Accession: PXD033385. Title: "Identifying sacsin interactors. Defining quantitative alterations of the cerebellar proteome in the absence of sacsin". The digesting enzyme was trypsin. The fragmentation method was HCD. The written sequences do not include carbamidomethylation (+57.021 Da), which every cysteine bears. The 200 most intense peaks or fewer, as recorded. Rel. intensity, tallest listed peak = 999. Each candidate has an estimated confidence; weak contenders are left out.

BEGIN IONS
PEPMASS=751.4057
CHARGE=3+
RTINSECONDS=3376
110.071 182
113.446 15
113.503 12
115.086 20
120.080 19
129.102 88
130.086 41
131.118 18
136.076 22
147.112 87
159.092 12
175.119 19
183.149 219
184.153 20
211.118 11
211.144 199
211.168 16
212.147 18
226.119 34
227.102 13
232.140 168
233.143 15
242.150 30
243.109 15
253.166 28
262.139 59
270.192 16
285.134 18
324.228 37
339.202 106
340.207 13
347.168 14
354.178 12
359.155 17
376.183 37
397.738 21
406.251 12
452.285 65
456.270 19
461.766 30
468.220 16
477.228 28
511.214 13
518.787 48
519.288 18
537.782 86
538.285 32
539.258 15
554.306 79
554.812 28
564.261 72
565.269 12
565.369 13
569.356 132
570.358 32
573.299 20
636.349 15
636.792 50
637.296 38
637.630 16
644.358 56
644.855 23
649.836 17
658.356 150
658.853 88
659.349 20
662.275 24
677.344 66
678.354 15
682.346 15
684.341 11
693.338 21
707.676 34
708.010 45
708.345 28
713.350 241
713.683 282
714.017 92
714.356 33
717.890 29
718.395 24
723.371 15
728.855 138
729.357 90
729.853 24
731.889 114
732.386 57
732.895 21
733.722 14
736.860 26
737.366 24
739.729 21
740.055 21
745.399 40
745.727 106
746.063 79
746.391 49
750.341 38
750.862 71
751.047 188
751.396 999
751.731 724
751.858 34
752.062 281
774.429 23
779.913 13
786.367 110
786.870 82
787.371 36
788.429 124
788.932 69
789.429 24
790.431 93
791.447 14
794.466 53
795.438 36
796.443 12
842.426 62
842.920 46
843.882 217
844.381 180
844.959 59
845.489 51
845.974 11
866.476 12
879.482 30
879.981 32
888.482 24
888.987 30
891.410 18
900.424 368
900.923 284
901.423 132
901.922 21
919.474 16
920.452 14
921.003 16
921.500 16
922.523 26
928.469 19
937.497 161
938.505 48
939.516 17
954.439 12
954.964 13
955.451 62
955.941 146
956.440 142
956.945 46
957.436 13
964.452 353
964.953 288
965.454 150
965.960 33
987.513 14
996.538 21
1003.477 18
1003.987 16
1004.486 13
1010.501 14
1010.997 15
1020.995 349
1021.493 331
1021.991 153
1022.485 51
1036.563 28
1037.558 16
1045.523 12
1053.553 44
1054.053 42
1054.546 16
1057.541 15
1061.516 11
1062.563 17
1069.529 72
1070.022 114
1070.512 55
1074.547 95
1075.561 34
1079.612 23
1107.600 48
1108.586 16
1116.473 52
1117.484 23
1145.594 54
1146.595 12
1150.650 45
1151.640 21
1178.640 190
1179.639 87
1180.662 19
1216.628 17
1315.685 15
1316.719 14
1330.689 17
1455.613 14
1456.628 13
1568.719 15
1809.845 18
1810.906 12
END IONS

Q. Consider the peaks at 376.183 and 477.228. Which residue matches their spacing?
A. The spacing comes out at 101.045. That corresponds to threonine (T), residue mass 101.048.

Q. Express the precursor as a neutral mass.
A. The neutral mass is 2251.195 Da, from (m/z − 1.00728) × 3.

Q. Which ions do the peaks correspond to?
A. y1 147.11; y2 262.14; y3 376.18; y4 477.23; y5 564.26; y6 677.34; y7 790.43; y8 937.50; y9 1074.55; y9++ 537.78; y10 1145.59; y10++ 573.30; y11 1216.63; y15++ 842.43; b2 270.19; b3 456.27; b4 569.36; b6 794.47; b6++ 397.74; b7 922.52; b7++ 461.77; b8 1036.56; b8++ 518.79; b9 1107.60; b9++ 554.31; b10 1178.64; b11 1315.69; b11++ 658.36; b12++ 731.89; b13++ 788.43; b15++ 888.48; b18++ 1053.55; y1-H2O 129.10; y1-NH3 130.09; y3-NH3 359.16; y9-NH3 1057.54; b2-NH3 253.17; b11-NH3++ 649.84; b12-NH3++ 723.37; b13-NH3++ 779.91; b15-H2O++ 879.48; b17-NH3++ 987.51; a9 1079.61; a10 1150.65; prec-H2O+++ 745.40; prec-NH3+++ 745.73; prec+++ 751.40; int LP-CO 183.15; int LP 211.14; int PQ 226.12; int QN 243.11; int HF 285.13; int LPQ 339.20; int PQQ 354.18; int PQQN 468.22; int PQQNA 539.26; imm H 110.07; imm F 120.08; imm W 159.09; int LP-CO iso1 184.15; int LP iso1 212.15; int LPQ iso1 340.21; b8++ iso1 519.29; y9++ iso1 538.29; b9++ iso1 554.81; y5 iso1 565.27; b4 iso1 570.36; b11++ iso1 658.85; b11++ iso2 659.35; y6 iso1 678.35; b12++ iso1 732.39; prec-NH3+++ iso1 746.06; prec-NH3+++ iso2 746.39; prec+++ iso1 751.73; prec+++ iso2 752.06; b13++ iso1 788.93; b13++ iso2 789.43; b15-H2O++ iso1 879.98; b15++ iso1 888.99; y8 iso1 938.51; y8 iso2 939.52; b8 iso1 1037.56; b18++ iso1 1054.05; b18++ iso2 1054.55; y10 iso1 1146.60; b10 iso1 1179.64

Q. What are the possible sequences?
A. {"IRWLPQQNAAHFLLSTNDK": "90%"}

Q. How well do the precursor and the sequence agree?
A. The deviation from the calculated m/z of 751.4027 is +4.0 ppm.

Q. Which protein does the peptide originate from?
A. Serine/threonine-protein phosphatase 2A 55 kDa regulatory subunit B delta isoform (PPP2R2D, Q66LE6, Homo sapiens), residues 105 to 123 (not unique: other genes encoding it, 1).

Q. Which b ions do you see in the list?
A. b2, b3, b4, b6, b7, b8, b9, b10, b11, b12, b13, b15 and b18.